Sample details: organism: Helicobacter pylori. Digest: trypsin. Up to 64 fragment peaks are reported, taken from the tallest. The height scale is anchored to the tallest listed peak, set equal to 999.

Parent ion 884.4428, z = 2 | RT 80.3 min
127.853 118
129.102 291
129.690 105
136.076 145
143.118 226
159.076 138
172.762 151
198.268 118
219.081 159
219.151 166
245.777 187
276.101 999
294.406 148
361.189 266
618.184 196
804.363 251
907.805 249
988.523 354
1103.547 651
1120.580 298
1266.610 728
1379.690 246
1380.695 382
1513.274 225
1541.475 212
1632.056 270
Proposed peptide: SMGLLYDEGQSLIWR
Confidence in the match: probable
Modifications: none; Mass error: +2.8 ppm; Explained intensity: 50%; Bond coverage: 6 of 14; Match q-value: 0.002; From protein: Iron-sulfur cluster carrier protein (mrp, O24999); Position in protein: 173-187; Termini: one end was not made by the enzyme; Residues the ladder does not order: S1-M2, E8-R15
Peak identities: 136.076 is imm Y; 219.081 is b2; 276.101 is b3; 988.523 is y8; 1103.547 is y9; 1266.610 is y10; 1379.690 is y11; 1380.695 is y11 M+1